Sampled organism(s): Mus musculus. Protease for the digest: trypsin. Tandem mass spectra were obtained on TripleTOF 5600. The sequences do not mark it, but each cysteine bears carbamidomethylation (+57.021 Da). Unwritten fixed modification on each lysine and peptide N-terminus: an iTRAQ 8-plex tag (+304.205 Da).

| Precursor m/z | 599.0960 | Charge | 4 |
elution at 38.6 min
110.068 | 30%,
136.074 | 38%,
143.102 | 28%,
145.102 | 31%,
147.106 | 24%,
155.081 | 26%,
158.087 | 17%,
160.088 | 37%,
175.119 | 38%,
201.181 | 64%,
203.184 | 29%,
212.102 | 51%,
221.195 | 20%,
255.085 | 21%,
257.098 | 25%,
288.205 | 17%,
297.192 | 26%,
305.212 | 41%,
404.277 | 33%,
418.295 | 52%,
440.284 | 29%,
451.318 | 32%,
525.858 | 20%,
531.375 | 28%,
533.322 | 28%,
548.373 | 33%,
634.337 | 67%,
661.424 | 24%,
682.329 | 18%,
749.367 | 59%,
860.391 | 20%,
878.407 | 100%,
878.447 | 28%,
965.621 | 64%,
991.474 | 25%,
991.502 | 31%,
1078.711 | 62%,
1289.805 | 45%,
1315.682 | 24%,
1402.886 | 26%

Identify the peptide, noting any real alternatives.
#1 VEKIPGGIIEDSCVLR, near certain

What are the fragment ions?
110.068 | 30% [unassigned],
136.074 | 38% [unassigned],
143.102 | 28% [unassigned],
145.102 | 31% [unassigned],
147.106 | 24% [unassigned],
155.081 | 26% [int(PG)],
158.087 | 17% [unassigned],
160.088 | 37% [unassigned],
175.119 | 38% [y1],
201.181 | 64% [unassigned],
203.184 | 29% [unassigned],
212.102 | 51% [int(PGG)],
221.195 | 20% [unassigned],
255.085 | 21% [unassigned],
257.098 | 25% [unassigned],
288.205 | 17% [y2],
297.192 | 26% [unassigned],
305.212 | 41% [tag ion],
404.277 | 33% [b1],
418.295 | 52% [unassigned],
440.284 | 29% [unassigned],
451.318 | 32% [unassigned],
525.858 | 20% [unassigned],
531.375 | 28% [unassigned],
533.322 | 28% [b2],
548.373 | 33% [unassigned],
634.337 | 67% [y5],
661.424 | 24% [unassigned],
682.329 | 18% [unassigned],
749.367 | 59% [y6],
860.391 | 20% [y7-H2O],
878.407 | 100% [y7],
878.447 | 28% [unassigned],
965.621 | 64% [b3],
991.474 | 25% [unassigned],
991.502 | 31% [y8],
1078.711 | 62% [b4],
1289.805 | 45% [b7],
1315.682 | 24% [y12],
1402.886 | 26% [b8]

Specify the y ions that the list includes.
y1, y2, y5, y6, y7, y8 and y12.